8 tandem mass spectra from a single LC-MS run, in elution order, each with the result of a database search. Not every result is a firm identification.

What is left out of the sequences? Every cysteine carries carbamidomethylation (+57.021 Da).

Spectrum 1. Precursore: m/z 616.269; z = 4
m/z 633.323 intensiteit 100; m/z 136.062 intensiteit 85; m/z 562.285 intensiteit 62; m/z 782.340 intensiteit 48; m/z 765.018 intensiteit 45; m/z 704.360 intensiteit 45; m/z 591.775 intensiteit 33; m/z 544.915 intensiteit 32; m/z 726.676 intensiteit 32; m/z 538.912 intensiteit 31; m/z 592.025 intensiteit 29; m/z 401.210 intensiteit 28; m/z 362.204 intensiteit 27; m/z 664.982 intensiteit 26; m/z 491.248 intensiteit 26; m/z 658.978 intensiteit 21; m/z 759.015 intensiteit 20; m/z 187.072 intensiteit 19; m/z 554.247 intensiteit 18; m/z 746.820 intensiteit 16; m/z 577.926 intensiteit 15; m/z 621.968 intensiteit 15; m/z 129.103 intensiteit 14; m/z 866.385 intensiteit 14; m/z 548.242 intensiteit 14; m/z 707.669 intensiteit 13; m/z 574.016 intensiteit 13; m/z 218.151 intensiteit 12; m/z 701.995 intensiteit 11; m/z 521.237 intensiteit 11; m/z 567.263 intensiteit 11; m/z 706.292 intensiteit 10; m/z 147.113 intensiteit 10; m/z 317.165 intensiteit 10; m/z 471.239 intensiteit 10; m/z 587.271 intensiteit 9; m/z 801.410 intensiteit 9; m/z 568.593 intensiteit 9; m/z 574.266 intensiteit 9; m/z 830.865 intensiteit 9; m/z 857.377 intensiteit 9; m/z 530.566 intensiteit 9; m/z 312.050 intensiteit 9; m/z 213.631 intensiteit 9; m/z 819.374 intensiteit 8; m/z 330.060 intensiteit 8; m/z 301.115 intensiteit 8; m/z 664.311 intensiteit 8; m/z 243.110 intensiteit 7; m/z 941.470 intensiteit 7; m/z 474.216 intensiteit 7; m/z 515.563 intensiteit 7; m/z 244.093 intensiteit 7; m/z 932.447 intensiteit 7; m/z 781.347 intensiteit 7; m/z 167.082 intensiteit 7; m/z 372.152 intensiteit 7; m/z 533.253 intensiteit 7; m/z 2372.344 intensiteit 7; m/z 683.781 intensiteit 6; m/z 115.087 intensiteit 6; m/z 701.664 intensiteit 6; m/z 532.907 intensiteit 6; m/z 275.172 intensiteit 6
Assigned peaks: nothing assigned
Putative peptide: unidentified

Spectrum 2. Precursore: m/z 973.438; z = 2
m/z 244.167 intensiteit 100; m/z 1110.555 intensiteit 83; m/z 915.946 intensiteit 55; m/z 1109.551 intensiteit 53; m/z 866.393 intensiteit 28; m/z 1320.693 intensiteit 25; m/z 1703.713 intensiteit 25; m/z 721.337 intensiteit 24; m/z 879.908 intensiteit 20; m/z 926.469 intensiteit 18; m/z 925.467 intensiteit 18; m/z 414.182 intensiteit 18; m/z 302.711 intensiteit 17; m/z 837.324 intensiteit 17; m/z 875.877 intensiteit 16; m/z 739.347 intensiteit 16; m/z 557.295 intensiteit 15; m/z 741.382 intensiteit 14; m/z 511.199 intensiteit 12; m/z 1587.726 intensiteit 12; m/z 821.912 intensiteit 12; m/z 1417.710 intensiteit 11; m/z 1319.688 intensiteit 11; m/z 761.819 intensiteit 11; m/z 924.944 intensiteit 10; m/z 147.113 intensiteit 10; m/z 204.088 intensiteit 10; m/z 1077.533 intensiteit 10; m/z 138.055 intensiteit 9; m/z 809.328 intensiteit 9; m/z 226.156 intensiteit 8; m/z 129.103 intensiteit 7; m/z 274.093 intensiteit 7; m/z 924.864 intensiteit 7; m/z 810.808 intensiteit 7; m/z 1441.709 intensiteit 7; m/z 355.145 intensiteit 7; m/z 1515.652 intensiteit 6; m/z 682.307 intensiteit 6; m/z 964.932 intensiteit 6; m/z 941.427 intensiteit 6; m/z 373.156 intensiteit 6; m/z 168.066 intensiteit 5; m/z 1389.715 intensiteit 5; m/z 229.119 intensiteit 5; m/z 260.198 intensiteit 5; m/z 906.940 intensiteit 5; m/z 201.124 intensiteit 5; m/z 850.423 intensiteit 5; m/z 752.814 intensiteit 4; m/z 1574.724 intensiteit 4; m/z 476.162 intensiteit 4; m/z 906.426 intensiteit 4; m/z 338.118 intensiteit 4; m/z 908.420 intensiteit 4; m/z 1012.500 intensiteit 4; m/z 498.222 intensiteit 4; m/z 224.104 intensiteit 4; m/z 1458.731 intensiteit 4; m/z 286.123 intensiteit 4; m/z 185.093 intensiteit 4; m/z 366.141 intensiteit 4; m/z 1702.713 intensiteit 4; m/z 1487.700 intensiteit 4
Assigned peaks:
129.103: y1-H2O
147.113: y1
226.156: y2-H2O
244.167: y2
286.123: b3
355.145: b4-H2O
373.156: b4
498.222: PSPTD internal
557.295: y5
739.347: b8-H3PO4
741.382: y7
809.328: a8
837.324: b8
925.467: y9
926.469: y9 isotope
964.932: precursor-NH3++
1012.500: y10
1109.551: y11
1319.688: y13
1702.713: b17
Putative peptide: MGPSSS(+79.97)PIPSPSPSPTDPK (confidence 85%); alternatively MGPSS(+79.97)SPIPSPSPSPTDPK (confidence 10%)

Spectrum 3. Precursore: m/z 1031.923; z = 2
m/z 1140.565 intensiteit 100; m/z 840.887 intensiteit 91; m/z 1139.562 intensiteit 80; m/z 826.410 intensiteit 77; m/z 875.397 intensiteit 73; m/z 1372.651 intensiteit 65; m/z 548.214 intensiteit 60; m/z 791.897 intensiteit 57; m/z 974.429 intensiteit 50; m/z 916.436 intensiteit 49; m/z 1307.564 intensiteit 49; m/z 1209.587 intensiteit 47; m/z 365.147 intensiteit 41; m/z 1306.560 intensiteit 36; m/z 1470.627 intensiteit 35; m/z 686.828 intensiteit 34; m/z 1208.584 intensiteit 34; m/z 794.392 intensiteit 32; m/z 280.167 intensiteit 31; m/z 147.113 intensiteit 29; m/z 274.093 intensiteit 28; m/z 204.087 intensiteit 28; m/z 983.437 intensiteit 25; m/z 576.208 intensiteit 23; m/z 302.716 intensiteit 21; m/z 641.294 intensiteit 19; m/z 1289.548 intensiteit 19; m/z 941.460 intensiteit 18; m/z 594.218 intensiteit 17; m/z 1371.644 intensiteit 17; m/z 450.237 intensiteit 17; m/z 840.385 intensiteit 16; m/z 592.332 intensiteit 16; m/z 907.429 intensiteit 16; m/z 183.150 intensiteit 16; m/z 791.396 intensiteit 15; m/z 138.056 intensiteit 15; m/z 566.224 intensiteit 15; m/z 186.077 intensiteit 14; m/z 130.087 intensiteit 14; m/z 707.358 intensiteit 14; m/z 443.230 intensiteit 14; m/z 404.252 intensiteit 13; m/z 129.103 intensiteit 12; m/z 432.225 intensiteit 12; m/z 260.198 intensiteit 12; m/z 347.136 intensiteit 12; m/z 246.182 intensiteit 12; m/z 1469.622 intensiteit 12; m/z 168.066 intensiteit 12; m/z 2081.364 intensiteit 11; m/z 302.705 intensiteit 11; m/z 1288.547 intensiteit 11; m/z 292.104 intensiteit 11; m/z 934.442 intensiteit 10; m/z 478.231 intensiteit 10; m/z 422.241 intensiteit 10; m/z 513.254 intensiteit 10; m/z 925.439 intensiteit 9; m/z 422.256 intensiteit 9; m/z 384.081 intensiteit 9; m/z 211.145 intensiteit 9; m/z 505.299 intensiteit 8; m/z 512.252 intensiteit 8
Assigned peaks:
129.103: y1-H2O
130.087: y1-NH3
147.113: y1
246.182: y2
384.081: b3
404.252: y4
505.299: y5
566.224: a5
576.208: b5-H2O
592.332: y6
594.218: b5
707.358: y7
791.396: y15-H3PO4++
794.392: y8
840.385: y15++
941.460: y9
1139.562: y11
1140.565: y11 isotope
1208.584: y12-H3PO4
1209.587: y12-H3PO4 isotope
1288.547: y12-H2O
1306.560: y12
1307.564: y12 isotope
1371.644: y13-H3PO4
1469.622: y13
Putative peptide: ESS(+79.97)PLYS(+79.97)PTFSDSTSAVK (confidence 80%); alternatively ES(+79.97)SPLYS(+79.97)PTFSDSTSAVK (confidence 20%)

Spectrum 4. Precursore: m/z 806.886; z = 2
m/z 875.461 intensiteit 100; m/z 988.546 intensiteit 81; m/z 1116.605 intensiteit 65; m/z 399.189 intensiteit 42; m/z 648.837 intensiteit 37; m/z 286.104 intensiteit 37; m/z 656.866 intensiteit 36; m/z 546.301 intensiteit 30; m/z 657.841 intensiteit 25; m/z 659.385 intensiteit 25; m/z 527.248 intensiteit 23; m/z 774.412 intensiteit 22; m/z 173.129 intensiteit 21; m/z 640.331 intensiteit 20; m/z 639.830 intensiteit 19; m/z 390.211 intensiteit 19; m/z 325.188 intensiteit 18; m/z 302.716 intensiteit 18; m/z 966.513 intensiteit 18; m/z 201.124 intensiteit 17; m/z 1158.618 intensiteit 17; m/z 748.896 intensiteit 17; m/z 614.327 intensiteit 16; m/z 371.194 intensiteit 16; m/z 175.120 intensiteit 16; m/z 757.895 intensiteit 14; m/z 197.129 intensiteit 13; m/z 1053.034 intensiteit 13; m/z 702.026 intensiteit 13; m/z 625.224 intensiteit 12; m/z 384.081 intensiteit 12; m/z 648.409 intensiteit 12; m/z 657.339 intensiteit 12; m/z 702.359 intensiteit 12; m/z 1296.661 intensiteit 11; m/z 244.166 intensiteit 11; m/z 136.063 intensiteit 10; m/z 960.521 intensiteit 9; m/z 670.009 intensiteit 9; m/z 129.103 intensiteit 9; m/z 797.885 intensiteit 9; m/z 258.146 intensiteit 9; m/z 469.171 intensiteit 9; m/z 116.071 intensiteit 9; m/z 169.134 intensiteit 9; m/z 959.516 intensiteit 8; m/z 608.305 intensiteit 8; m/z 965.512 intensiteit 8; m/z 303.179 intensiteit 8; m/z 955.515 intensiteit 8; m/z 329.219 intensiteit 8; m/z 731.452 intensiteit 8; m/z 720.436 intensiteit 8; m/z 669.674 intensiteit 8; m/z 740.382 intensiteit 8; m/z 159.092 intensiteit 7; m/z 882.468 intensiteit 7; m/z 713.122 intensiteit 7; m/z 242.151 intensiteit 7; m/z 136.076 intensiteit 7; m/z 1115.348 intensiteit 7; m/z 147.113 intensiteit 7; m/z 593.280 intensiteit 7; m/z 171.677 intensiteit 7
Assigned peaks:
175.120: y1
242.151: LQ internal
286.104: b3-H3PO4
303.179: y3
384.081: b3
390.211: y4
399.189: b4-H3PO4
527.248: b5-H3PO4
546.301: y6
625.224: b5
640.331: b6-H3PO4
656.866: y13-H3PO4++
659.385: y7
757.895: precursor-H3PO4++
774.412: y8
797.885: precursor-H2O++
875.461: y9
988.546: y10
1116.605: y11
Putative peptide: SDT(+79.97)LQITDLGVSGAR (confidence 60%); alternatively S(+79.97)DTLQITDLGVSGAR (confidence 40%)

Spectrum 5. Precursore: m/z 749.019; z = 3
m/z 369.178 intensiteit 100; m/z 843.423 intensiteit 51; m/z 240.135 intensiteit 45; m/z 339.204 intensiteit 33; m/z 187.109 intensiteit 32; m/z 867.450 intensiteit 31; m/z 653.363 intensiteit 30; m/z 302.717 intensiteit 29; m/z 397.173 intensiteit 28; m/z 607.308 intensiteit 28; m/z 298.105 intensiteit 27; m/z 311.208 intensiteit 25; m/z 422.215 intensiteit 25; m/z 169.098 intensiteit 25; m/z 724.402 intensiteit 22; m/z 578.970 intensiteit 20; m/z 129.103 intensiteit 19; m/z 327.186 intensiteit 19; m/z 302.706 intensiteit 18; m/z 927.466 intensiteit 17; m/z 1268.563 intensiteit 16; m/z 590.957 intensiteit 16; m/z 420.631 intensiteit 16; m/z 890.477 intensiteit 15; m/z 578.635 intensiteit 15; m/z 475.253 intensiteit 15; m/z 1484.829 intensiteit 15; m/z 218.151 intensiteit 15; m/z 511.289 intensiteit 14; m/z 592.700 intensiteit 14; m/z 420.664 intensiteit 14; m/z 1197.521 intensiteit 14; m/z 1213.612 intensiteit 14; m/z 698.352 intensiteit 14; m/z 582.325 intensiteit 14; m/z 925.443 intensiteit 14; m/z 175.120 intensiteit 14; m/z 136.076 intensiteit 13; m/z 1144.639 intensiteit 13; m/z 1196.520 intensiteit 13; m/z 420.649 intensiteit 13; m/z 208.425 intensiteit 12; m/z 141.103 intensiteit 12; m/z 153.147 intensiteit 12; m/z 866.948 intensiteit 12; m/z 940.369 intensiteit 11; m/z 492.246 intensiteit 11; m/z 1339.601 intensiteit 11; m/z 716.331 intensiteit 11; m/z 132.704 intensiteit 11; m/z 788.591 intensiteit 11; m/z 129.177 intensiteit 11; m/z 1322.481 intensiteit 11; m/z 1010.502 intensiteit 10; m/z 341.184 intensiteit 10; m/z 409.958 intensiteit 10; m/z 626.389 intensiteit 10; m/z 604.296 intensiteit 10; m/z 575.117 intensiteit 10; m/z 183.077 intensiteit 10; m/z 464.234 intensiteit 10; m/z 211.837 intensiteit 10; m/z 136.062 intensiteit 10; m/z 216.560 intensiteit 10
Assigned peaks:
129.103: y1-H2O
183.077: b2
218.151: y2
298.105: b3
369.178: a4
397.173: b4
422.215: y9++
475.253: y5
604.296: y6
843.423: y9
1196.520: y12
1197.521: y12 isotope
Putative peptide: (-17.03)-QADVPAAVTAAAATT(+79.97)PAAEDAAAK (confidence 55%); alternatively (-17.03)-QADVPAAVTAAAAT(+79.97)TPAAEDAAAK (confidence 25%); alternatively (-17.03)-QADVPAAVT(+79.97)AAAATTPAAEDAAAK (confidence 5%)

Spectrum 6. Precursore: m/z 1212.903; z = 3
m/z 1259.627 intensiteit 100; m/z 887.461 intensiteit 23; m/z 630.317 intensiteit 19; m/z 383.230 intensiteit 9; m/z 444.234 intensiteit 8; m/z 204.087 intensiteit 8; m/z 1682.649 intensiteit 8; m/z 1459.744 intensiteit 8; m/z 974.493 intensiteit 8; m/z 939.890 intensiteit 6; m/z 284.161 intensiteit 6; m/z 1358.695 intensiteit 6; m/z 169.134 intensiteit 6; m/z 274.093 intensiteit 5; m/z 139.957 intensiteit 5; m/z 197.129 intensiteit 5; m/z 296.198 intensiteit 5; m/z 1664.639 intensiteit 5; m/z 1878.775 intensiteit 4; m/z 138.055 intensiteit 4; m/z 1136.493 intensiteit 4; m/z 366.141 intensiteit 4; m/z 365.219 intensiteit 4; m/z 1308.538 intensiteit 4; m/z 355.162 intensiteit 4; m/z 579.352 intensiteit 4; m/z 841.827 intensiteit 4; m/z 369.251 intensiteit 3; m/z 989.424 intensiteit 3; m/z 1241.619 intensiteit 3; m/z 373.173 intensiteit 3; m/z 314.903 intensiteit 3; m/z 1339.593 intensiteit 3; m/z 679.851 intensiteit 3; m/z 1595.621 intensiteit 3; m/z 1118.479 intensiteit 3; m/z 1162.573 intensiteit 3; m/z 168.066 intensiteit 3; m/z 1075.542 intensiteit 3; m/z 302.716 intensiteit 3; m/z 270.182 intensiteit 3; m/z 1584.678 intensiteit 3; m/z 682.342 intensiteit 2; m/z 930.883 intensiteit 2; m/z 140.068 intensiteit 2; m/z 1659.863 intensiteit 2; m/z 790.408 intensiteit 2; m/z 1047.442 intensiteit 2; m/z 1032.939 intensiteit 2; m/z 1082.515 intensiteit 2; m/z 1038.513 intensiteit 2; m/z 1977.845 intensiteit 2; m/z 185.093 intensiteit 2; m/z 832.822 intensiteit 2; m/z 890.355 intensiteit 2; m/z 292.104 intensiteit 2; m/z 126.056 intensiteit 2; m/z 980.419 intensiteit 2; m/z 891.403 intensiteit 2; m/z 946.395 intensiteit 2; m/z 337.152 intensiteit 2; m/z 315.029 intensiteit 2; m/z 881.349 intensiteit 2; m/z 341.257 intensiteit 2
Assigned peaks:
169.134: PV-CO internal
185.093: PS internal
197.129: PV internal
270.182: b3
284.161: SPV internal
296.198: PVV internal
341.257: a4
369.251: b4
373.173: PSTS internal
383.230: SPVV internal
444.234: y9++
630.317: y13++
679.851: y14++
682.342: b7-H3PO4
790.408: y8
887.461: y9
946.395: b9-H2O
974.493: y10
1038.513: b11-H3PO4
1047.442: b10-H2O
1075.542: y11
1118.479: b11-H2O
1136.493: b11
1162.573: y12
1241.619: y13-H2O
1259.627: y13
1308.538: b13
1358.695: y14
1459.744: y15
1584.678: b17-H3PO4
1595.621: b16
1659.863: y17
1664.639: b17-H2O
1682.649: b17
1878.775: b19
1977.845: b20
Putative peptide: VGLVEDS(+79.97)PSTAGDGDDSPVVSLTVPSTSPPSSSGLSR (confidence 85%); alternatively VGLVEDSPS(+79.97)TAGDGDDSPVVSLTVPSTSPPSSSGLSR (confidence 5%)

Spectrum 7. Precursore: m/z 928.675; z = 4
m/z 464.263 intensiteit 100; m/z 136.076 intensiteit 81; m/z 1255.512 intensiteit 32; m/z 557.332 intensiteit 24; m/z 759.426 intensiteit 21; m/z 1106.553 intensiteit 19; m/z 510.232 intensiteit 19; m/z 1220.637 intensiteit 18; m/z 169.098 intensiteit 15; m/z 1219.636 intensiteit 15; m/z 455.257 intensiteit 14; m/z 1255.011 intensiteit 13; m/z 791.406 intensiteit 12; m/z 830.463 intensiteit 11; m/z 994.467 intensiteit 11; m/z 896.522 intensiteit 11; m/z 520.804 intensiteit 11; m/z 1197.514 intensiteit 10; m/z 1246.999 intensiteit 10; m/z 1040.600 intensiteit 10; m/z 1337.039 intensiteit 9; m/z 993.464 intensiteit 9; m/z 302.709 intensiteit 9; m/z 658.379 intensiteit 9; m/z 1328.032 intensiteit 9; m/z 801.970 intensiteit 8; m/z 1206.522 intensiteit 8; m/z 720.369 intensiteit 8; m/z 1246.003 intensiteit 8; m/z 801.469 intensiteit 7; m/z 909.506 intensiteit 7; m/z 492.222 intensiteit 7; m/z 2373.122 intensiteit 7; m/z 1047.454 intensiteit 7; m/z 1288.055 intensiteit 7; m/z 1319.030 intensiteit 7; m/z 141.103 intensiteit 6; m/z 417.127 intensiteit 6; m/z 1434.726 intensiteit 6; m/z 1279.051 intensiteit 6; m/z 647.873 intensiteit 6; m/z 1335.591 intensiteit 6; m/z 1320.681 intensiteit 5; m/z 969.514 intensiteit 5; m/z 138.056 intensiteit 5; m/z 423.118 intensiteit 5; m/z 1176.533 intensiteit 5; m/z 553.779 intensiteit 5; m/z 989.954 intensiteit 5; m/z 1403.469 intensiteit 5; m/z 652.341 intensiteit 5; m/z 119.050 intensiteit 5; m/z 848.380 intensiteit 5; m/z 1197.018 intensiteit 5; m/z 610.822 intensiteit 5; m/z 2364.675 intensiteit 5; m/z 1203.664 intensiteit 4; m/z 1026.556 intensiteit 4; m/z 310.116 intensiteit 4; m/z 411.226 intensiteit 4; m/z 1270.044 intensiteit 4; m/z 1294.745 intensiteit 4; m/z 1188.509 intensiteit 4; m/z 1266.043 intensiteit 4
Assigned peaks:
136.076: imm(Y)
141.103: PA-CO internal
169.098: PA internal
310.116: b3
411.226: PALE internal
417.127: DEGD internal
455.257: y9-H2O++
464.263: y9++
492.222: b5-H2O
510.232: b5
520.804: y10++
553.779: b11++
557.332: y5
658.379: y6
720.369: b7
759.426: y7
791.406: b8
830.463: y8
909.506: y9-H2O
993.464: b10
994.467: b10 isotope
1040.600: y10
1106.553: b11
1203.664: y11
1219.636: b12
1220.637: b12 isotope
1246.003: b24-H2O++
1255.011: b24++
1255.512: b24++ isotope
1320.681: b13
1328.032: b25-NH3++
1434.726: b14
Putative peptide: GHDLSPLASDILTNTS(+79.97)GSMDEGDDYLPATTPALEK (confidence 40%); alternatively GHDLSPLASDILTNTSGS(+79.97)MDEGDDYLPATTPALEK (confidence 40%); alternatively GHDLSPLASDILTNT(+79.97)SGSMDEGDDYLPATTPALEK (confidence 15%)

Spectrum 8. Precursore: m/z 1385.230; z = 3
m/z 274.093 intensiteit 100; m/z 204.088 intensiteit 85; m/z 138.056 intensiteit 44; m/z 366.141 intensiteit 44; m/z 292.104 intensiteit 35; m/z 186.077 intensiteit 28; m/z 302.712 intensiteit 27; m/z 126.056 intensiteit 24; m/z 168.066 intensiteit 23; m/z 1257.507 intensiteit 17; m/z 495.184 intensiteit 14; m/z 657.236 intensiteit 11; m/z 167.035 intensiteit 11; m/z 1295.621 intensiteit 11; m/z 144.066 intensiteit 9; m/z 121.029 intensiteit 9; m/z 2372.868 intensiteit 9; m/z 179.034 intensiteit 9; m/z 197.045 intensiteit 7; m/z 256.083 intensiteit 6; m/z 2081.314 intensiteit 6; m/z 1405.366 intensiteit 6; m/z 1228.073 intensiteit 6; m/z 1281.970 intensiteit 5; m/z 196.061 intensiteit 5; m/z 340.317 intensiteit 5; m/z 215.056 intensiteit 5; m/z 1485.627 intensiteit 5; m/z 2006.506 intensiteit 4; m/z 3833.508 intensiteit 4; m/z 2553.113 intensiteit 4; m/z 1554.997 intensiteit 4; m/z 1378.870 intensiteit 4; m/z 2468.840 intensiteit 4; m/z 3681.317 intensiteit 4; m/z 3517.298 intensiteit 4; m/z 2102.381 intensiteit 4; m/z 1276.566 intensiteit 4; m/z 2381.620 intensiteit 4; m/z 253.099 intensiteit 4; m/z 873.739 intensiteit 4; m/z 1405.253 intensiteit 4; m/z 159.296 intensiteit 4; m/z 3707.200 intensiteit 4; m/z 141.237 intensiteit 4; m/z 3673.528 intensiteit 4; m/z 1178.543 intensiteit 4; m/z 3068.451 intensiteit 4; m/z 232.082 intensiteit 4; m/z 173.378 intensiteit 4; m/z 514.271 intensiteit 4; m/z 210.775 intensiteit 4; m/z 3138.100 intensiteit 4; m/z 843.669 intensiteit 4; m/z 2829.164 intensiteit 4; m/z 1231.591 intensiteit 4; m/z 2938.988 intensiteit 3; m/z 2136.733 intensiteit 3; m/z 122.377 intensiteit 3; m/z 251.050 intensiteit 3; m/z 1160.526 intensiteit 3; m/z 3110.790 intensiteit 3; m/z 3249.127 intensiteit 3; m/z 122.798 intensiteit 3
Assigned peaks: nothing assigned
Putative peptide: unassigned

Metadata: The biological material was derived from Homo sapiens. Cryostat sections lysed in SDS/DTT, alkylated, ethanol precipitated; lysines chemically acetylated with NAS-d3 for global/acetylome, or Fe(III)-IMAC phosphopeptide enrichment; tryptic digestion; nanoLC C18 on Q Exactive HF-X, top20 or top15 DDA. Experimental condition: material: brain tissue, perirhinal cortex; clinical group: Alzheimer's disease (Braak stage III-IV); extract: Fe(III)-IMAC phosphopeptide enrichment. Digestion was done with trypsin. How were the ions fragmented? By HCD.